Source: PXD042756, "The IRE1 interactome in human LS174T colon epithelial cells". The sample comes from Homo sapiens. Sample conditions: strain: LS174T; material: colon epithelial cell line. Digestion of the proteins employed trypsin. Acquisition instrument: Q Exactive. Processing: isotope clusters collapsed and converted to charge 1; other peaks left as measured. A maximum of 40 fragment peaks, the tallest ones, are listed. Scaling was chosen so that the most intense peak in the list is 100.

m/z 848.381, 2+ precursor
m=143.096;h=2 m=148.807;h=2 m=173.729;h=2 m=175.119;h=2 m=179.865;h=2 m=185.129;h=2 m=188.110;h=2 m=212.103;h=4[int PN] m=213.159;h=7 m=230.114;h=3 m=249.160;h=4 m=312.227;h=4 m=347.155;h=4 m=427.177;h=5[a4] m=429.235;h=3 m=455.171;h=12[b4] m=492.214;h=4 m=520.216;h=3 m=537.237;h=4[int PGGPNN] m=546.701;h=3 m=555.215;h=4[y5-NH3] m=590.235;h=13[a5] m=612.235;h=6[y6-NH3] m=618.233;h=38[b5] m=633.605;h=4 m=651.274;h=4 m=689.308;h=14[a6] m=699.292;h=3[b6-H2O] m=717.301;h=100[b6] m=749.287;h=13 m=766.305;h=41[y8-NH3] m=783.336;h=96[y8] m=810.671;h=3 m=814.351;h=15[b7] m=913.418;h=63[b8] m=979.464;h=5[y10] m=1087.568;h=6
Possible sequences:
- MADHYVPVPGGPNNNN [90%]
Formula: C72H106N22O24S
Monoisotopic mass: 1694.7471 Da
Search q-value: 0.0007
Observed mass: 1694.747 Da
Peptide ends: one end was not made by the enzyme
Order taken from the database: M1-H4, P9-N16